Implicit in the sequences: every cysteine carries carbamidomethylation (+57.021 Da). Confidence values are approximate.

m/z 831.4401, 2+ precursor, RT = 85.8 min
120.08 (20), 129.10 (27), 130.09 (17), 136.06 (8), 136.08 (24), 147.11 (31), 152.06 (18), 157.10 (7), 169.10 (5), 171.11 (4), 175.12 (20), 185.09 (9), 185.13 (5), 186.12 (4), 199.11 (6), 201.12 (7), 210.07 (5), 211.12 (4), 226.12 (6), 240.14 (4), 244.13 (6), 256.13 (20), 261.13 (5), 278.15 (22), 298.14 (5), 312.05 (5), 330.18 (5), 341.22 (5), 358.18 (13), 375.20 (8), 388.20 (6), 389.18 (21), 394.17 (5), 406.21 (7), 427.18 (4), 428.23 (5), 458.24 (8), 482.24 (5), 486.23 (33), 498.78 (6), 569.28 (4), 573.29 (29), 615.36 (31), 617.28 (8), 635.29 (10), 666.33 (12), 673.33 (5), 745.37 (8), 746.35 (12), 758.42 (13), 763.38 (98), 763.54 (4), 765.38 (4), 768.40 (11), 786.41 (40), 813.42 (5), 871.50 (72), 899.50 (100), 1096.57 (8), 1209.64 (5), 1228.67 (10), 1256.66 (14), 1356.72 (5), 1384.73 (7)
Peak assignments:
m/z 129.10: y1-H2O
m/z 130.09: y1-NH3
m/z 136.08: immonium Y
m/z 147.11: y1
m/z 171.11: int GL
m/z 211.12: b2-NH3
m/z 261.13: y2-NH3
m/z 278.15: y2
m/z 358.18: int PPY
m/z 388.20: y3-H2O
m/z 389.18: y3-NH3
m/z 406.21: y3
m/z 428.23: b4
m/z 486.23: int PPYQ
m/z 498.78: b10²⁺
m/z 569.28: y4
m/z 617.28: int PPYQM
m/z 666.33: y5
m/z 673.33: b7
m/z 746.35: y6-NH3
m/z 758.42: a8
m/z 763.38: y6
m/z 768.40: b8-H2O
m/z 786.41: b8
m/z 871.50: a9
m/z 899.50: b9
m/z 1228.67: a12
m/z 1256.66: b12
m/z 1384.73: b13
First choice: ARAETSGLIPPYQMK, secure, 99%
Formula: C73H120N20O22S; Intensity explained: 67%; Backbone bonds with an ion: 9 of 14; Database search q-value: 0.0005; Source protein: Cytochrome b-c1 complex subunit 7 (CELE_T02H6.11, Q9N5E4); Position in protein: 114-128; Observed mass: 1660.866 Da; Order not fixed by the main ion series: A1-E4, T5-G7

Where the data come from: The study's record names Caenorhabditis elegans and Homo sapiens. Digestion: trypsin. These are HCD spectra acquired on Q Exactive HF.